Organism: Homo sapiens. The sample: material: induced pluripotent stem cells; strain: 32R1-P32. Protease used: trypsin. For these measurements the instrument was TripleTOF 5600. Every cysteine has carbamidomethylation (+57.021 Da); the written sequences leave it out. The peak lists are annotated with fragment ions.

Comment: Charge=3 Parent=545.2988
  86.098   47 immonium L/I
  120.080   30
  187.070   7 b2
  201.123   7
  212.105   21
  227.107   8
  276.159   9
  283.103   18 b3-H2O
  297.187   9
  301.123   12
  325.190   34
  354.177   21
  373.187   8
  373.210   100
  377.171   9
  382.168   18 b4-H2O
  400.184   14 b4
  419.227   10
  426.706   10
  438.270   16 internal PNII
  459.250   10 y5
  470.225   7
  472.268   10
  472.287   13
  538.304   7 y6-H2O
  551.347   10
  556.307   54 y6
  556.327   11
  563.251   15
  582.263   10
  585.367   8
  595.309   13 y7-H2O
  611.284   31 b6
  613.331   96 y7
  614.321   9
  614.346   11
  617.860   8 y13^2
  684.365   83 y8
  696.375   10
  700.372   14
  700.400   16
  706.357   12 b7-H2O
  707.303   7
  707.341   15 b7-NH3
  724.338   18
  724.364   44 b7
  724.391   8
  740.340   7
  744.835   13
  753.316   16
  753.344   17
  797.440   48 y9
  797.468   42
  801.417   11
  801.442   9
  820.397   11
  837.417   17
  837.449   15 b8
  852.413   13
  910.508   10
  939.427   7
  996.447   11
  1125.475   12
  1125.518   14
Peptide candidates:
#1 EGNVPNIIIAGPPGTGK (prob. 0.99)
Molecular formula: C72H120N20O23; Calculated monoisotopic mass: 1632.8835 Da; Error: -5.5 ppm; Intensity explained: 45%; Cleavages seen: 9 of 16; Residues whose order the peaks leave open: E1-G2, N3-V4, P5-N6, P13-K17